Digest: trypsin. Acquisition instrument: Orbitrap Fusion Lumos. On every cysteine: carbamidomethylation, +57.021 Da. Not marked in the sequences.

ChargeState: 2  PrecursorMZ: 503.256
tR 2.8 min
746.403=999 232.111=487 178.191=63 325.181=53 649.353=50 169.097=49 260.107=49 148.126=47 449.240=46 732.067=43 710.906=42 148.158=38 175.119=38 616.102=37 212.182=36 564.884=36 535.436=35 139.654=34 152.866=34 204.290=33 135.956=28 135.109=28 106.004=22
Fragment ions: 175.119 y1; 449.240 y3; 649.353 y5; 325.181 y5²⁺; 746.403 y6; 260.107 b2; 232.111 a2
Call: CVPSLHHR [probable, 90%]
PTMs: only the fixed ones | Chemical formula: C42H68N16O11S | Calculated mass: 1004.4974 Da | Matched intensity: 74% | Backbone bonds with an ion: 4 of 7 | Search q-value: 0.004 | Observed mass: 1004.497 Da | Residues whose order the peaks leave open: C1-V2, S4-L5